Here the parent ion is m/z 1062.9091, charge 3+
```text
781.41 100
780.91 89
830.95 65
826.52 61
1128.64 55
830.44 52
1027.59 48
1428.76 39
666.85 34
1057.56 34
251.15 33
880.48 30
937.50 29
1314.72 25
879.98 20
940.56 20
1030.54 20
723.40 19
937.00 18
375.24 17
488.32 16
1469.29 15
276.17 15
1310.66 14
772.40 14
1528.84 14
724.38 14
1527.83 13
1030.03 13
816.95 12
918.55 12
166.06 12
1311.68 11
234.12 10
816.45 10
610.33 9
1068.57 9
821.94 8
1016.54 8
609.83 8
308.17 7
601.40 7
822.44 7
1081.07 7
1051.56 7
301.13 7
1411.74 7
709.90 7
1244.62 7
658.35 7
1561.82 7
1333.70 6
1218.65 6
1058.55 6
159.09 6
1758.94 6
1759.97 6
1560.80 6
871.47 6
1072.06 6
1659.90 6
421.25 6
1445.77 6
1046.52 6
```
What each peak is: 276.17 y_2; 375.24 y_3; 488.32 y_4; 601.40 y_5; 826.52 y_7; 940.56 y_8; 1027.59 y_9; 1128.64 y_10; 1314.72 y_11; 1428.76 y_12; 1527.83 y_13; 871.47 y_15^2+; 251.15 b_2; 308.17 b_3; 421.25 b_4; 918.55 b_8; 1218.65 b_11; 609.83 b_11^2+; 666.85 b_12^2+; 1445.77 b_13; 723.40 b_13^2+; 1560.80 b_14; 780.91 b_14^2+; 1659.90 b_15; 830.44 b_15^2+; 1758.94 b_16; 879.98 b_16^2+; 937.00 b_17^2+; 1030.03 b_18^2+; 1411.74 y_12-17; 658.35 b_12-17^2+; 772.40 b_14-17^2+; 1072.06 b_19-17^2+; 301.13 int NW; 159.09 immonium W; 781.41 b_14^2+ isotope; 830.95 b_15^2+ isotope; 880.48 b_16^2+ isotope; 937.50 b_17^2+ isotope; 1030.54 b_18^2+ isotope; 1528.84 y_13 isotope; 1561.82 b_14 isotope
Candidates, best first:
1. IHGIVRELGNENIDVVNWTSNPQLLVTR (confidence 99%)
Modified residues: none | Chemical formula: C140H228N42O43 | Precursor mass error: +3.4 ppm | Bonds covered: 19 of 27 | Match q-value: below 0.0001 | Protein match: Transcription termination/antitermination protein NusA (nusA, F0RCH8) | Neutral mass: 3185.705 Da | Residues the ladder does not order: I1-H2, V5-L8, G9-E11, P22-Q23, T27-R28

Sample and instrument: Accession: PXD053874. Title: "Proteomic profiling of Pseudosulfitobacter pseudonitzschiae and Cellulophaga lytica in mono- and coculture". Species listed for the study: Cellulophaga lytica and Pseudosulfitobacter pseudonitzschiae. Sample conditions: material: cells from agar colonies; medium: RMAR agar (1.2% agar). For digestion, trypsin was used. The spectra come from Orbitrap Exploris 480, and fragmentation was by HCD.